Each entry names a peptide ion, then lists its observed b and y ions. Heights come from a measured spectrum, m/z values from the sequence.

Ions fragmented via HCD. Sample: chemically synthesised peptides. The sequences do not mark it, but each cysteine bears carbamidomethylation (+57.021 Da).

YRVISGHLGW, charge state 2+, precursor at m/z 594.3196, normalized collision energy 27
205.0972 12 y1
262.1186 14 y2
320.1717 2 b2
375.2027 10 y3
407.2219 100 b7++
419.2401 1 b3
463.7640 50 b8++
492.2747 61 b9++
512.2616 2 y4
532.3242 5 b4
569.2831 2 y5
619.3562 3 b5
656.3151 4 y6
676.3777 10 b6
813.4366 33 b7
868.4676 2 y8
926.5207 5 b8
983.5421 2 b9

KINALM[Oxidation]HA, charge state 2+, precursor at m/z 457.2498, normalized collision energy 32
227.1139 100 y2
242.1863 14 b2
374.1493 33 y3
412.7260 10 b7++
427.2664 6 b4
487.2333 16 y4
540.3504 20 b5
558.2704 20 y5
672.3134 71 y6
687.3858 18 b6
785.3975 29 y7

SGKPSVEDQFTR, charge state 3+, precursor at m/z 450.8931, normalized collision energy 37
145.0608 9 b2
175.1190 65 y1
212.1212 2 y3++
273.1557 15 b3
276.1666 72 y2
343.1794 2 b7++
370.2085 6 b4
400.6929 2 b8++
423.2350 100 y3
457.2405 42 b5
539.7618 1 y9++
551.2936 65 y4
556.3090 45 b6
666.3206 48 y5
685.3515 6 b7
795.3632 20 y6
800.3785 3 b8
894.4316 2 y7
928.4371 1 b9
981.4636 4 y8
1078.5164 3 y9